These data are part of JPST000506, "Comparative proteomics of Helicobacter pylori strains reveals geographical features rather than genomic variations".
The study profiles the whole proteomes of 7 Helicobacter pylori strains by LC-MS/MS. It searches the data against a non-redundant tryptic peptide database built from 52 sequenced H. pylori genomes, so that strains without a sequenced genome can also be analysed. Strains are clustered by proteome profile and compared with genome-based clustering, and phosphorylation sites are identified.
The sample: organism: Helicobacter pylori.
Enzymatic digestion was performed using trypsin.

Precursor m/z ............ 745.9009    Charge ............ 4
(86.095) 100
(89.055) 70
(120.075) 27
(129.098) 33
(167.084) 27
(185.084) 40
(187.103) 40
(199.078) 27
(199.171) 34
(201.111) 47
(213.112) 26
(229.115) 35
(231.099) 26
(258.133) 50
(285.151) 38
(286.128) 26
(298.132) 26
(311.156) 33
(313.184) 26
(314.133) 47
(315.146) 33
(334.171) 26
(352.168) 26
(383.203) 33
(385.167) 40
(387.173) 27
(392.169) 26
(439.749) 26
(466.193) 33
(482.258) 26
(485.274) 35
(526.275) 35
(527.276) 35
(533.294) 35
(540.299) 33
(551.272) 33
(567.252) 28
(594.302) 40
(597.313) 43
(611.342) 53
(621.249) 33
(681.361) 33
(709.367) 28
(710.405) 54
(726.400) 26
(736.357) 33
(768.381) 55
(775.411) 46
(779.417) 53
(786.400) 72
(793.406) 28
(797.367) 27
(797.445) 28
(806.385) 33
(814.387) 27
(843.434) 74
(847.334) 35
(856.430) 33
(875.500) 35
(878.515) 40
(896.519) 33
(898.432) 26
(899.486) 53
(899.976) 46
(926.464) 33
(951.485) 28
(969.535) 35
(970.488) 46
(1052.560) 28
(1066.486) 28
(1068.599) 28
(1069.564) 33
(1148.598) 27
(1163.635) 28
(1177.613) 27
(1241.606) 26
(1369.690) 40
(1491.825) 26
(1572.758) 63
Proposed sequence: IALQNAVSVSSLLLTTEATVH[Carbamidomethyl]EIKEEK
Confidence: outside chance, 30%
Also possible: none close
Peak annotations: 86.10 [Imm-L/I], 313.18 [internal-ALQ], 526.28 [y8-NH3 2+], 533.29 [y4], 611.34 [b6], 775.41 [y6], 786.40 [y13 2+], 797.45 [b8], 878.52 [b9-H2O], 896.52 [b9], 899.49 [y15 2+], 951.49 [y7-H2O], 1052.56 [b11-H2O], 1369.69 [y11]